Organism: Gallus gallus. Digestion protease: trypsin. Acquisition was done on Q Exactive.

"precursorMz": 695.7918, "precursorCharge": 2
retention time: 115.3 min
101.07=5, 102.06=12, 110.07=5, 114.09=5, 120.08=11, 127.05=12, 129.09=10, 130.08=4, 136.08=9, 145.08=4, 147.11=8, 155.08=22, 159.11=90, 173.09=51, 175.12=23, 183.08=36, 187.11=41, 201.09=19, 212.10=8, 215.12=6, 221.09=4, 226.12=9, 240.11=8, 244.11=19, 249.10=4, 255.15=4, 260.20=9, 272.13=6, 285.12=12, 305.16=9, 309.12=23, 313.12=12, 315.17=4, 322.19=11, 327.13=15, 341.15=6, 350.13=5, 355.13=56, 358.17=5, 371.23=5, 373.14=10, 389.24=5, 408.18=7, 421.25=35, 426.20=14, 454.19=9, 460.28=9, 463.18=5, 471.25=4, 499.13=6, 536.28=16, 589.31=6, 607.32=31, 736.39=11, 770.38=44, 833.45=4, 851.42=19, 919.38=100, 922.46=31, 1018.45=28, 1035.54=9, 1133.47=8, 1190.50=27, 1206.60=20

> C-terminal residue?
R = arginine.

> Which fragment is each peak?
175.12 [y1 +R]; 322.19 [y2 +F]; 421.25 [y3 +V]; 536.28 [y4 +D]; 607.32 [y5 +A]; 770.38 [y6 +Y]; 919.38 [y7 +C[Methylthio]]; 1018.45 [y8 +V]; 1133.47 [y9 +D]; 1190.50 [y10 +G]; 373.14 [b4]; 305.16 [y2-NH3]; 589.31 [y5-H2O]; 183.08 [b2-H2O]; 355.13 [b4-H2O]; 102.06 [a1]; 499.13 [internal C[Methylthio]YAD]; 120.08 [imm. F]; 136.08 [imm. Y]

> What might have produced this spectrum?
EAGDVC[Methylthio]YADVFR
Probability correct: 0.99
Alternative assignments: none in contention

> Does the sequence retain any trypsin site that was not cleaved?
There are none.

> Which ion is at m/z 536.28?
m/z 536.28 = y4; the last 4 residues (DVFR), charge 1+.

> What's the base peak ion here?
At m/z 919.38: y7, corresponding to the last 7 residues (CYADVFR), charge 1+.